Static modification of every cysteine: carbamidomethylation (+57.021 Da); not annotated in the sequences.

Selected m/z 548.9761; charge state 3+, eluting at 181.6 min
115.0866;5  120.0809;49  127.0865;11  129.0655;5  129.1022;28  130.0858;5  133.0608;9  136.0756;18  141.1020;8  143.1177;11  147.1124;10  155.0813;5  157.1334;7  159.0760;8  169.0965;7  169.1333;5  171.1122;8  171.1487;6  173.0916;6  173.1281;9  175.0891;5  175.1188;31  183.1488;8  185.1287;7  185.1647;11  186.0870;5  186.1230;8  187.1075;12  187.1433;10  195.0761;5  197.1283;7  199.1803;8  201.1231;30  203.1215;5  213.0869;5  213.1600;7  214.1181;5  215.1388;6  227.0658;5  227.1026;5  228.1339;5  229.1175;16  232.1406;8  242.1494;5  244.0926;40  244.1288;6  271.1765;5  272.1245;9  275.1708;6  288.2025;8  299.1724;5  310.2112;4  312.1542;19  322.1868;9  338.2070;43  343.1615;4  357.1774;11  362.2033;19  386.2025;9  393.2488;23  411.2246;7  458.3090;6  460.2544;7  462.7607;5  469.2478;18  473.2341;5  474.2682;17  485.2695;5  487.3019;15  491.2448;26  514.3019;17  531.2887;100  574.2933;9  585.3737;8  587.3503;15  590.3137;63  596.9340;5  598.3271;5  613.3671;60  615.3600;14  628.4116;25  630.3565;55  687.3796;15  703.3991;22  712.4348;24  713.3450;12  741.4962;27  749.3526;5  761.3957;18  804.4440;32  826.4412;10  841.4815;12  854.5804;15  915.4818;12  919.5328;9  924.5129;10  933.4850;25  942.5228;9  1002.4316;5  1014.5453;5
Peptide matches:
#1 KVSAAGVVETLVESGAK - 0.99
PTMs: none; Monoisotopic mass: 1643.9094 Da; Share of listed intensity explained: 32%; Bond coverage: 10 of 16; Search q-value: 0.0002; Neutral mass: 1643.906 Da
Fragment ions: 147.11: y1+ +K, 275.17: y3+ +GA, 362.20: y4+ +S, 491.24: y5+ +E, 590.31: y6+ +V, 703.40: y7+ +L, 804.44: y8+ +T, 933.49: y9+ +E, 514.30: b6+, 613.37: b7+ +V, 712.43: b8+ +V, 841.48: b9+ +E, 942.52: b10+ +T, 129.10: y1-H2O+, 130.09: y1-NH3+, 201.12: y2-NH3+, 173.09: y4-NH3++, 473.23: y5-H2O+, 915.48: y9-H2O+, 1014.55: y10-H2O+, 924.51: b10-H2O+, 462.76: b10-H2O++, 585.37: a7+, 228.13: internal AGV, 299.17: internal AAGV

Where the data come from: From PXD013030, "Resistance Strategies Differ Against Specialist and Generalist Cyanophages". Conditions of this sample: organism: Synechococcus; treatment: uninfected. enzyme=trypsin. Instrument: Q Exactive (fragmentation by HCD).